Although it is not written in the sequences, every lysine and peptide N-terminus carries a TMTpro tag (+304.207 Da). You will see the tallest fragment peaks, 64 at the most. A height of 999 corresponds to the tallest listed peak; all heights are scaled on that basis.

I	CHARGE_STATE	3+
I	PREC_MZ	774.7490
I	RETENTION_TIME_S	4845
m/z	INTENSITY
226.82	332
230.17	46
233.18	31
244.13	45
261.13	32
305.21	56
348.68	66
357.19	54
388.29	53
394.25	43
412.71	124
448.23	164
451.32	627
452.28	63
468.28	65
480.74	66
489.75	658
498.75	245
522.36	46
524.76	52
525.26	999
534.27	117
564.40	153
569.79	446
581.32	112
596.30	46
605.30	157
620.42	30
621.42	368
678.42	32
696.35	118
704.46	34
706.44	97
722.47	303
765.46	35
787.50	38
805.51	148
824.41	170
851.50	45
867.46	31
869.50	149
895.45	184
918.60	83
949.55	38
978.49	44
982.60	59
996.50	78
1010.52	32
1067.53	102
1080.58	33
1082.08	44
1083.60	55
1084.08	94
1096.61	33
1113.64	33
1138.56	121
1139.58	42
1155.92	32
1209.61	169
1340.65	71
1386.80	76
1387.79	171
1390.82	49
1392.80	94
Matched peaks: 451.32 [y1 +K], 564.40 [y2 +I], 621.42 [y3 +G], 722.47 [y4 +T], 869.50 [y5 +M[Oxidation]], 982.60 [y6 +L], 1113.64 [y7 +M], 452.28 [b1 +F], 581.32 [b2 +E], 696.35 [b3 +D], 824.41 [b4 +Q], 895.45 [b5 +A], 996.50 [b6 +T], 1067.53 [b7 +A], 1138.56 [b8 +A], 1209.61 [b9 +A], 1340.65 [b10 +M], 704.46 [y4-H2O], 805.51 [y5-CH4SO], 851.50 [y5-H2O], 918.60 [y6-CH4SO], 1096.61 [y7-NH3], 978.49 [b6-H2O], 244.13 [int(ATA)], 305.21 [tag ion]
Likeliest peptide: FEDQATAAAMLM[Oxidation]TGIK
How sure: almost certain
Monoisotopic mass: 2321.2256 Da
Precursor error: -0.2 ppm
Explained intensity: 41%
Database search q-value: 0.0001
Source protein: ATP synthase subunit beta (atpD, Q6MGM7)
Protein's organism: Bdellovibrio bacteriovorus
Order not shown by the fragments: none

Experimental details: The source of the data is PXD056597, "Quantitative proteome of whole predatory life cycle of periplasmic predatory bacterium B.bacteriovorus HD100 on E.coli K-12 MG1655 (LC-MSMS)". The sample was taken from Bdellovibrio bacteriovorus HD100. Cell pellets boiled in SDS/DTT, SP3 cleanup, trypsin digestion, TMTpro 18-plex labelling with pooled reference, high-pH reversed-phase prefractionation into 9 pools, nano-LC C18 DDA on Orbitrap with HCD. Recorded for this sample: strain: HD100 and K-12 MG1655; material: cell pellet; genotype: wild type; medium: Ca/HEPES buffer. The digesting enzyme was trypsin. The spectra were recorded on Orbitrap Fusion Lumos.